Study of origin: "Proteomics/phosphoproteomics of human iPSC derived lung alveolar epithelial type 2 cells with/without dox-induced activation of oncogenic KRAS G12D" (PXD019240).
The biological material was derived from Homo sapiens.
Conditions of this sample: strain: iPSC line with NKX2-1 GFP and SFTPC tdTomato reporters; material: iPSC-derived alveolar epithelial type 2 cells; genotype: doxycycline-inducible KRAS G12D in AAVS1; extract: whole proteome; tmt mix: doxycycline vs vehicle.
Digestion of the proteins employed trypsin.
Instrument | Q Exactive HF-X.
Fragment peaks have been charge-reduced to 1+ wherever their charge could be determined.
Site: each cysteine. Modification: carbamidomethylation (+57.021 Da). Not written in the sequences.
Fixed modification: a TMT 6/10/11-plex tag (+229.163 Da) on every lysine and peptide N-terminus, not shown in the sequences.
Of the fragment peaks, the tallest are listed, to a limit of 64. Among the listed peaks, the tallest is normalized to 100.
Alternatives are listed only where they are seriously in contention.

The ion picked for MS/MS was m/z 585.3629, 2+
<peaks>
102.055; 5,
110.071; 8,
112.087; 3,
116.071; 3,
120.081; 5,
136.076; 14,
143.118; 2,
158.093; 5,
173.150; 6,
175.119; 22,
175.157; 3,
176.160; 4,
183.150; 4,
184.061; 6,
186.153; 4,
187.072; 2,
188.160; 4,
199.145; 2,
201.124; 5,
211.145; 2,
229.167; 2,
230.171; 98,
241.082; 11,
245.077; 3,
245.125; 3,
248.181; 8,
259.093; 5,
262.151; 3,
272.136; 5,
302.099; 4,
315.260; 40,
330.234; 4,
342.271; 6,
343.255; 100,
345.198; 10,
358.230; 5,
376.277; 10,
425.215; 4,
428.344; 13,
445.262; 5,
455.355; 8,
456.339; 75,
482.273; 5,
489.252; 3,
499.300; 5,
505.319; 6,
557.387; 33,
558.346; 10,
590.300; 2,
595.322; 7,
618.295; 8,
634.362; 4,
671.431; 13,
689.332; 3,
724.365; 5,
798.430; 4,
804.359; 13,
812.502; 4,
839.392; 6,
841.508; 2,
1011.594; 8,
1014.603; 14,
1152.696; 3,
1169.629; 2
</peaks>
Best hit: QSLLPINR
Confidence: fairly high
Other contenders: nothing close
Mods: only the fixed ones; Chemical formula: C49[13C]4H93N14[15N]O14; From protein: Tight junction-associated protein 1 (TJAP1, Q5JTD0); Position in protein: 497-504; Observed mass: 1168.711 Da; Stretches of unproven order: P5-N7
Assigned peaks: 230.17 is whole tag | 175.12 is y1 | 671.43 is b4 | 558.35 is b3 | 158.09 is y1-NH3 | 482.27 is y4-NH3 | 445.26 is b2 | 499.30 is y4 | 272.14 is y2-NH3 | 358.23 is b1 | 812.50 is y7 | 330.23 is a1 | 112.09 is R-NH3 immonium